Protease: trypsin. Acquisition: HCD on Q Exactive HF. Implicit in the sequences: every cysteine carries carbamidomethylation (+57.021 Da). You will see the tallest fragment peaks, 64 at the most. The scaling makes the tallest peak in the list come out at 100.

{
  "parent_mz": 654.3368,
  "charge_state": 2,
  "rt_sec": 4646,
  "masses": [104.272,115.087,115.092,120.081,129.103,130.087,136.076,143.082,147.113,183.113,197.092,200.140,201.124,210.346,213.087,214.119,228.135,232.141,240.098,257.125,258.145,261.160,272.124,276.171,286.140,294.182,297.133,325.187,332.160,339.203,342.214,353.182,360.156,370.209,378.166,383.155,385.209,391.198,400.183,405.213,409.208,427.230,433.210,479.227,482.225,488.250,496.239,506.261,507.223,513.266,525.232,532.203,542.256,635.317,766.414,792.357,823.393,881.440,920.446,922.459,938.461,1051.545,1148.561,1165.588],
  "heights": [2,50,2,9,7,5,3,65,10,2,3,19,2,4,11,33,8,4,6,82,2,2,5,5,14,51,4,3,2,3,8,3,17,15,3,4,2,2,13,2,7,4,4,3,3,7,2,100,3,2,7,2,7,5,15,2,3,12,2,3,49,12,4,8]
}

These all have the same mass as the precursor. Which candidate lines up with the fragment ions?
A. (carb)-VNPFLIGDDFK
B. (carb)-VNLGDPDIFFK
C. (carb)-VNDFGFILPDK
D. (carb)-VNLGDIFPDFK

D

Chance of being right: 0.85
Assigned peaks: 147.113 y1 | 294.182 y2 | 409.208 y3 | 506.261 y4 | 766.414 y6 | 881.440 y7 | 938.461 y8 | 1051.545 y9 | 1165.588 y10 | 143.082 b1 | 257.125 b2 | 370.209 b3 | 427.230 b4 | 542.256 b5 | 129.103 y1-H2O | 130.087 y1-NH3 | 276.171 y2-H2O | 391.198 y3-H2O | 488.250 y4-H2O | 635.317 y5-H2O | 920.446 y8-H2O | 1148.561 y10-NH3 | 240.098 b2-NH3 | 353.182 b3-NH3 | 525.232 b5-NH3 | 115.087 a1 | 342.214 a3 | 200.140 internal NL-CO | 213.087 internal PD | 228.135 internal NL | 261.160 internal IF | 286.140 internal LGD | 360.156 internal FPD | 400.183 internal NLGD | 433.210 internal GDIF | 507.223 internal FPDF | 120.081 imm(F)